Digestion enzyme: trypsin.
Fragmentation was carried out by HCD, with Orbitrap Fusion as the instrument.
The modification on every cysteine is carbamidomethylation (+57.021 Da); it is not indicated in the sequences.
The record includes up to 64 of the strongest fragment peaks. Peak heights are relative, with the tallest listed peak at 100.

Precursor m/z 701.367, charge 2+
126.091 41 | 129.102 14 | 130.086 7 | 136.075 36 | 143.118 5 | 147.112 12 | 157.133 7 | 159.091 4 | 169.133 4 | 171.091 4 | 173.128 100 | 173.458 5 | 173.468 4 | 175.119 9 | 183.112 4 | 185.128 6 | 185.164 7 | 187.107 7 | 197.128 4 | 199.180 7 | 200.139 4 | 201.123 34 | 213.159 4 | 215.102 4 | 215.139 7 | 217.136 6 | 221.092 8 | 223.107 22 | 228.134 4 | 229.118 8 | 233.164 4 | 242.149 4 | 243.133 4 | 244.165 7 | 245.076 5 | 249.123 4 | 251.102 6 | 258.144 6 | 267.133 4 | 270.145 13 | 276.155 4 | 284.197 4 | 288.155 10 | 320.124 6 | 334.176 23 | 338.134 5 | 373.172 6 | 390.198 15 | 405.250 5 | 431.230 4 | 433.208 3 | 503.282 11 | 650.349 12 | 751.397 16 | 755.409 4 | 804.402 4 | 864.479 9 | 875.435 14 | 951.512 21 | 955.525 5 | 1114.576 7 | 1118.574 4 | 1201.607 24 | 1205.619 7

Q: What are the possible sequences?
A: SISYSLTFLNEK - almost certain, 99%

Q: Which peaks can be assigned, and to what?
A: 129.102 -> y1-H2O, 130.086 -> y1-NH3, 136.075 -> immonium Y, 147.112 -> y1, 173.128 -> a2, 183.112 -> b2-H2O, 197.128 -> LT-H2O internal, 200.139 -> LN-CO internal, 201.123 -> b2, 215.139 -> LT internal, 223.107 -> SY-CO internal, 228.134 -> LN internal, 249.123 -> TF internal, 251.102 -> SY internal, 258.144 -> y2-H2O, 270.145 -> b3-H2O, 276.155 -> y2, 288.155 -> b3, 320.124 -> SYS-H2O internal, 338.134 -> SYS internal, 373.172 -> y3-NH3, 390.198 -> y3, 433.208 -> b4-H2O, 503.282 -> y4, 650.349 -> y5, 751.397 -> y6, 864.479 -> y7, 951.512 -> y8, 1114.576 -> y9, 1201.607 -> y10